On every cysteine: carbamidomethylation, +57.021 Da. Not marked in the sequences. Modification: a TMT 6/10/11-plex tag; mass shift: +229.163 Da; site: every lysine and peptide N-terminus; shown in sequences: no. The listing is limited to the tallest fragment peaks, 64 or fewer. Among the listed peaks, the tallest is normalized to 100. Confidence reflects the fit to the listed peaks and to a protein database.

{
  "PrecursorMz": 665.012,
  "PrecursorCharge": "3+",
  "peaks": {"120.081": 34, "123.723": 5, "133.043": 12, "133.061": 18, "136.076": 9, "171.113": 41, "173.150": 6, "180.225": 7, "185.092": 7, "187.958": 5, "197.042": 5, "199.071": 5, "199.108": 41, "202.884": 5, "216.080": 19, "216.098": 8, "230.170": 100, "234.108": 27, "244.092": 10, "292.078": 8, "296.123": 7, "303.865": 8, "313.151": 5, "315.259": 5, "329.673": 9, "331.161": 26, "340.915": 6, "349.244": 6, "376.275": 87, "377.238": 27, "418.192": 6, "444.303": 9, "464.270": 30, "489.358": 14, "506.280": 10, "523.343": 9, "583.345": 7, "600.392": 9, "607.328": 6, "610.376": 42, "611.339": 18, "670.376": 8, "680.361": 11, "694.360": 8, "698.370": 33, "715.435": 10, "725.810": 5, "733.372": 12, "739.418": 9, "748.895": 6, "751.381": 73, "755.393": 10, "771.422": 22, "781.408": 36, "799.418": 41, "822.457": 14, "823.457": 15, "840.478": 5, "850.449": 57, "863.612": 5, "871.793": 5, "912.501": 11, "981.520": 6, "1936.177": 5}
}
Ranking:
#1 FETSGVICM(+15.99)EAFK: high
Theoretical neutral mass: 1992.0102 Da | Intensity explained: 42% | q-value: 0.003 | Observed mass: 1992.014 Da
Annotated peaks: 230.170 tag ion, 376.275 y1+, 751.381 b5+, 850.449 b6+, 120.081 imm(F), 377.238 b1+, 823.457 a6+ 13C, 822.457 a6+, 133.043 imm(C(cam)), 733.372 b5-H2O+, 506.280 b2+, 523.343 y2+, 694.360 b4+, 349.244 a1+, 607.328 b3+

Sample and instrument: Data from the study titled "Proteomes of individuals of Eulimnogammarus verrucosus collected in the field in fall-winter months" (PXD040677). The sample: organism: Eulimnogammarus verrucosus; material: whole body; setting: lake littoral, field collected. Proteolysis: trypsin. For these measurements the instrument was Q Exactive HF. Multiply charged fragments may be listed at their singly charged m/z, since the data were charge-deconvoluted.